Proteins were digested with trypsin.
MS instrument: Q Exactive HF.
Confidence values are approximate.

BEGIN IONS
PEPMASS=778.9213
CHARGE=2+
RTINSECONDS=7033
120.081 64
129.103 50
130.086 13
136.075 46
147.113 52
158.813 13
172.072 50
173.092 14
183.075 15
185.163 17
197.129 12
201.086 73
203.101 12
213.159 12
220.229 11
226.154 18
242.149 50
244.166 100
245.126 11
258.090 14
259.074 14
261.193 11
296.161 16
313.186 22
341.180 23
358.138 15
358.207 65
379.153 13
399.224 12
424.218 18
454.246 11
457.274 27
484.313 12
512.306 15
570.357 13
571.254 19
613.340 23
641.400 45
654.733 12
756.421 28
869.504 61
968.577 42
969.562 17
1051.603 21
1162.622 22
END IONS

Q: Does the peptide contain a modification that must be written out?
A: Yes. To report: oxidation on M5.

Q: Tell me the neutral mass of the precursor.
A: 1555.828 Da, where the mass equals 2 times (m/z − 1.00728).

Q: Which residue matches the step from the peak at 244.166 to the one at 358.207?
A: That is a gap of 114.041, so it matches asparagine (N) (residue mass 114.043).

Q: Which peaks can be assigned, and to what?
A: y1 +K (147.113); y2 +P (244.166); y3 +N (358.207); y4 +V (457.274); y5 +L (570.357); y6 +A (641.400); y7 +D (756.421); y8 +L (869.504); y9 +V (968.577); b2 +EA (201.086); y1-18 (129.103); y1-17 (130.086); y2-18 (226.154); y3-17 (341.180); y10-64 (1051.603); y11-18^2+ (613.340); b2-18 (183.075); b3-18 (296.161); b4-18 (424.218); b5-18 (571.254); a2 (173.092); internal VL-28 (185.163); internal VL (213.159); internal IQ (242.149); internal AIQ (313.186); internal VLDA (399.224)

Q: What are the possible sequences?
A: EAIQM(ox)VLDALVNPK
Posterior probability: 99%

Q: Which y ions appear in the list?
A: y1, y2, y3, y4, y5, y6, y7, y8 and y9.

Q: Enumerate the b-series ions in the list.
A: b2.

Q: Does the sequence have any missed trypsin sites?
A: None.

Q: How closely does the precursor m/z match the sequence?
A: m/z (calc) = 778.9213; error = 0.0 ppm.